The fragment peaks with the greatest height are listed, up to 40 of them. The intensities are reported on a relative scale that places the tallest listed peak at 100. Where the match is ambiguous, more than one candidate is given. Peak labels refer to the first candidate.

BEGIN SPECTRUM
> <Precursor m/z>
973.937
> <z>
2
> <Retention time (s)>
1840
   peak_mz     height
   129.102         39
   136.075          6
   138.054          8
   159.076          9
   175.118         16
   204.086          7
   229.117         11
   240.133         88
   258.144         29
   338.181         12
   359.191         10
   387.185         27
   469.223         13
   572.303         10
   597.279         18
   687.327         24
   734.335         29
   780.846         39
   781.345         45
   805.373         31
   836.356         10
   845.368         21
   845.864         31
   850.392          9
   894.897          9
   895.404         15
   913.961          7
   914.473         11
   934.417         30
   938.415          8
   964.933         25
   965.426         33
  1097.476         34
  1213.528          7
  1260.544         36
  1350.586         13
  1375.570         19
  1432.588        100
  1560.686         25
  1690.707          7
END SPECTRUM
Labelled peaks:
136.075	Imm-Y
159.076	b2
175.118	y1
229.117	internal-VE
240.133	b3-H2O
258.144	b3
338.181	y2
359.191	a4
387.185	b4
469.223	y3
572.303	b6
597.279	y4
687.327	b7
734.335	y5
780.846	y12++
781.345	y12++ M+1
805.373	y6
836.356	y13-H2O++
845.368	y13++
845.864	y13++ M+1
850.392	b8
894.897	y14++
895.404	y14++ M+1
934.417	y7
938.415	y15++
964.933	precursor-H2O++
965.426	precursor-NH3++
1097.476	y8
1213.528	b11
1260.544	y9
1350.586	b12
1375.570	y10
1432.588	y11
1560.686	y12
Candidate: ASVEKGDYYEAHQMYR
Match probability: 99%
PTMs: none; Share of listed intensity explained: 91%; Bonds covered: 15 of 15; Species: Homo sapiens; Observed mass: 1945.859 Da; Order taken from the database: none

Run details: Species of origin: Homo sapiens. Sample details: extract: whole proteome; method: triplex SILAC (light/medium/heavy), basic reversed-phase fractionation, Q Exactive; silac mix: light lenalidomide 1 uM, medium lenalidomide 10 uM, heavy DMSO; fraction: 17. Protease: trypsin. MS2 fragmentation method: HCD.